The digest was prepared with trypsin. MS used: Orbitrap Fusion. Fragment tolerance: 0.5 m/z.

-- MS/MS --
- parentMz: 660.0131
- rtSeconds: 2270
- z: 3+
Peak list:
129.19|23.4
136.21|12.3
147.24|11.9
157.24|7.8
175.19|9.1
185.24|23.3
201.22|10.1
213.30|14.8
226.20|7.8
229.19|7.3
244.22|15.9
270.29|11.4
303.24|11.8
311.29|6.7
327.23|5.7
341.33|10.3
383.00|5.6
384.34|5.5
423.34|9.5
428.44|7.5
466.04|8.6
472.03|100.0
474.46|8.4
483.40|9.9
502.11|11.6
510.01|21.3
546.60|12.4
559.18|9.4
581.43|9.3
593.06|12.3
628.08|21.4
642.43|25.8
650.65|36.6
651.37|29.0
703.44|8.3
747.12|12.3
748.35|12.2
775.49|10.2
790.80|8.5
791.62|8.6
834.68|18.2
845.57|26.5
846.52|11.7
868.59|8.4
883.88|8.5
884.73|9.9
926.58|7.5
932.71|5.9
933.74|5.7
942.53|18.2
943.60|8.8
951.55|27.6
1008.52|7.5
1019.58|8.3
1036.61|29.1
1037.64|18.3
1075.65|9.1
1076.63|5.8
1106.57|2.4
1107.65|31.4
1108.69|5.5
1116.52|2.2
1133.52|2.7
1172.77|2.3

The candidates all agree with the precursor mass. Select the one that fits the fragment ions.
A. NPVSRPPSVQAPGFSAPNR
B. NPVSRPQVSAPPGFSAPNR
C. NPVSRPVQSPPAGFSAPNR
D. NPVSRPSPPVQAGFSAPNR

B - NPVSRPQVSAPPGFSAPNR. Ion types: b and y; matched: 12 for A, 16 for B, 11 for C and 11 for D.

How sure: very high
Assignments:
- y(9)++, 472.03
- b(10), 1036.61
- b(6), 651.37
- y(8) or b(17)++, 845.57
- b(10)-H2O++, 510.01
- b(10) 13C, 1037.64
- y(9), 942.53
- y(16)++, 834.68
- b(9)++, 483.40
- y(8)++, 423.34
- y(1), 175.19
- y(9) 13C, 943.60
- y(17)++, 883.88
- b(9)-H2O++, 474.46
- b(10)-NH3, 1019.58
- y(1)-H2O, 157.24
- y(4)++, 229.19
- b(3), 311.29
- y(18)++, 932.71
- b(11), 1133.52
- b(11)-NH3, 1116.52